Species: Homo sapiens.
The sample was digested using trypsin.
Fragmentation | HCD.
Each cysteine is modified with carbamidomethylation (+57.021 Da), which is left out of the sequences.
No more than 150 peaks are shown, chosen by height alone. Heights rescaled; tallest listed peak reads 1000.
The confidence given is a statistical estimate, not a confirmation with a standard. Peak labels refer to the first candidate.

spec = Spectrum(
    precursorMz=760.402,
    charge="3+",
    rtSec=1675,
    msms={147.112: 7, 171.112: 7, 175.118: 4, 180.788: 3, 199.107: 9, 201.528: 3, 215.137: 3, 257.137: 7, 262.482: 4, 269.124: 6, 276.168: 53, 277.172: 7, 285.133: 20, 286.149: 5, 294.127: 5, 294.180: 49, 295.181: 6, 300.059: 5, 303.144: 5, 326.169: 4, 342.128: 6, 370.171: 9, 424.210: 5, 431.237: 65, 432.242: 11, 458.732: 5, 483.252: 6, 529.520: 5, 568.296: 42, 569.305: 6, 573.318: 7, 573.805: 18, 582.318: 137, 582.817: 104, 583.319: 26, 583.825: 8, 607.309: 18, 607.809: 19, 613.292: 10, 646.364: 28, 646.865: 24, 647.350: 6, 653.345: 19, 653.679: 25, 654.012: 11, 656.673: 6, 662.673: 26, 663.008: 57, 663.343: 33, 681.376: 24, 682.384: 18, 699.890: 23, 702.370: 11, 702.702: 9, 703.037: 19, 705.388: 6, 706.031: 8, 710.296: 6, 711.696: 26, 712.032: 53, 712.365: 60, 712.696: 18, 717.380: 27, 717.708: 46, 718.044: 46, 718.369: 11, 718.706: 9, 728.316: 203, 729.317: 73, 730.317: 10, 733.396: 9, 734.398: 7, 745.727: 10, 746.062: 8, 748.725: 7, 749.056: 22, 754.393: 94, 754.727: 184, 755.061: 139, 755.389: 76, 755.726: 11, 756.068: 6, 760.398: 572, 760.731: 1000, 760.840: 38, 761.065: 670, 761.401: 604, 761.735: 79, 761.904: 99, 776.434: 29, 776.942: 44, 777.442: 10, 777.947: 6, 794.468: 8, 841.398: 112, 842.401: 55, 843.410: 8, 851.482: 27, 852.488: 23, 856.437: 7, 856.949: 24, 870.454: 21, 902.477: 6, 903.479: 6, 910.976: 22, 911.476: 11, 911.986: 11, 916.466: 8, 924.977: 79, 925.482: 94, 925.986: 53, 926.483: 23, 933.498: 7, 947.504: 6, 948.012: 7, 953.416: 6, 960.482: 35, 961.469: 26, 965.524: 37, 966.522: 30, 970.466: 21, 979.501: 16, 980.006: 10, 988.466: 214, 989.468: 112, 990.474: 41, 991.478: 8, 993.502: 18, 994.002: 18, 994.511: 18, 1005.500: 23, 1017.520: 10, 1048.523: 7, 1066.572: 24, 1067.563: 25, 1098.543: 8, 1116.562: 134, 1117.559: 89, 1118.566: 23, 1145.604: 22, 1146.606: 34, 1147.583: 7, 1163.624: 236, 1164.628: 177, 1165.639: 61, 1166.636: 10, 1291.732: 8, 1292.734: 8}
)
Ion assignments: 760.731 -> precursor+++ isotope; 761.065 -> precursor+++ 2nd isotope; 761.401 -> precursor+++ 3rd isotope; 760.398 -> precursor+++; 1163.624 -> y10; 988.466 -> b8; 728.316 -> b6; 754.727 -> precursor-NH3+++; 1164.628 -> y10 isotope; 755.061 -> precursor-NH3+++ isotope; 582.318 -> y10++; 1116.562 -> b9; 841.398 -> b7; 989.468 -> b8 isotope; 582.817 -> y10++ isotope; 754.393 -> precursor-H2O+++; 925.482 -> b16++ isotope; 1117.559 -> b9 isotope; 924.977 -> b16++; 755.389 -> precursor-NH3+++ 2nd isotope; 729.317 -> b6 isotope; 431.237 -> y3; 1165.639 -> y10 2nd isotope; 842.401 -> b7 isotope; 276.168 -> y2-H2O; 925.986 -> b16++ 2nd isotope; 294.180 -> y2; 718.044 -> y18+++ 2nd isotope; 717.708 -> y18+++ isotope; 776.942 -> y13++ isotope; 568.296 -> y4; 990.474 -> b8 2nd isotope; 965.524 -> y8; 1146.606 -> y10-NH3; 966.522 -> y8 isotope; 776.434 -> y13++; 646.364 -> y11++; 717.380 -> y18+++; 851.482 -> y7; 583.319 -> y10++ 2nd isotope; 1066.572 -> y9; 646.865 -> y11++ isotope; 681.376 -> y5; 926.483 -> b16++ 3rd isotope; 1118.566 -> b9 2nd isotope; 852.488 -> y7 isotope; 1145.604 -> y10-H2O; 285.133 -> int HF; 607.809 -> b10++ isotope; 573.805 -> y10-NH3++; 994.002 -> b17++ isotope; 993.502 -> b17++; 682.384 -> y5 isotope; 607.309 -> b10++; 994.511 -> b17++ 2nd isotope; 432.242 -> y3 isotope; 755.726 -> precursor-NH3+++ 3rd isotope; 777.442 -> y13++ 2nd isotope; 730.317 -> b6 2nd isotope; 1166.636 -> y10 3rd isotope; 613.292 -> b5; 199.107 -> int TP; 370.171 -> b3-NH3; 916.466 -> b16-NH3++; 843.410 -> b7 2nd isotope; 794.468 -> y6; 583.825 -> y10++ 3rd isotope; 991.478 -> b8 3rd isotope; 1098.543 -> b9-H2O; 147.112 -> y1; 257.137 -> int HF-CO; 277.172 -> y2-H2O isotope; 171.112 -> int GI; 569.305 -> y4 isotope; 342.128 -> int PED; 483.252 -> int PTNGI; 295.181 -> y2 isotope; 777.947 -> y13++ 3rd isotope; 269.124 -> b2-NH3; 286.149 -> b2
Putative peptide: ERTPEDIFKPTNGIIHHFK (confident, 99%)
Chemical formula: C104H159N29O29; Monoisotopic mass: 2278.1859 Da; Intensity explained: 85%; Bond coverage: 16 of 18; From protein: Tumor necrosis factor alpha-induced protein 3 (TNFAIP3, P21580); Protein's organism: Homo sapiens; Precursor neutral mass: 2278.184 Da